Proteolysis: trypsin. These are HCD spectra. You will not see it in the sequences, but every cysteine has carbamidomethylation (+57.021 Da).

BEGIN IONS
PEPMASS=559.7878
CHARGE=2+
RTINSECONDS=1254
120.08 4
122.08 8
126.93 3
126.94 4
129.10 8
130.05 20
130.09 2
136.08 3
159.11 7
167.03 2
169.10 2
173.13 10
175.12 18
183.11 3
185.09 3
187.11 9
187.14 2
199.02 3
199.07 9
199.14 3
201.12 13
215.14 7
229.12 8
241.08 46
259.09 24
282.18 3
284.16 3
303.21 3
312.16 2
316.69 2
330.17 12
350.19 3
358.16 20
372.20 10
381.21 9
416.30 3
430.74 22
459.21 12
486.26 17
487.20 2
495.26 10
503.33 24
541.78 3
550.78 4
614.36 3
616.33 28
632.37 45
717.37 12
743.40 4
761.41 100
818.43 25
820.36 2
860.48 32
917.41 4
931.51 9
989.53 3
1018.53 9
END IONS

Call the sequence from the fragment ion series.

Precursor m/z 559.7878 at 2+ works out to 1117.561 Da neutral mass.

y series read C-terminus first; origin at water plus a proton (19.018):
y1 175.12: +156.10 = R
y2 303.21: +128.09 = K
y3 416.30: +113.09 = L/I
y4 503.33: +87.03 = S
y5 632.37: +129.04 = E
y6 761.41: +129.04 = E
y7 860.48: +99.07 = V
y8 989.53: +129.05 = E
Going from the last y ion to the whole peptide (MH+): 129.04 = a gap consistent with E

b series, read from the N-terminus, starting from a proton (1.007):
b1 130.05: +129.04 = a gap consistent with E
b2 259.09: +129.04 = E
b3 358.16: +99.07 = V
b4 487.20: +129.04 = E

From these steps alone: [gap 129.04]EVEESLKR. I and L are not distinguished.

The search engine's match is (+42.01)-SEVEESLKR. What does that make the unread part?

(+42.01)-S weighs 129.043, for the gap of 129.04.
The peptide's calculated mass is 1117.562 Da.

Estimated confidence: 99%
Fragment matches: 761.41 (y6) | 241.08 (b2-H2O) | 632.37 (y5) | 860.48 (y7) | 259.09 (b2) | 503.33 (y4) | 430.74 (y7^2) | 358.16 (b3) | 130.05 (b1) | 175.12 (y1) | 486.26 (y8-H2O^2) | 201.12 (SL internal) | 330.17 (a3) | 495.26 (y8^2) | 173.13 (SL-CO internal) | 372.20 (y6-H2O^2) | 381.21 (y6^2) | 229.12 (EV internal) | 743.40 (y6-H2O) | 550.78 (parent-H2O^2) | 989.53 (y8) | 183.11 (SL-H2O internal) | 416.30 (y3) | 614.36 (y5-H2O) | 303.21 (y2) | 487.20 (b4) | 316.69 (y5^2)
Probable second peptide in the scan: VSITTPSGEVK (2+), giving 187.11 (b2) | 616.33 (y6) | 717.37 (y7) | 818.43 (y8) | 931.51 (y9) | 1018.53 (y10)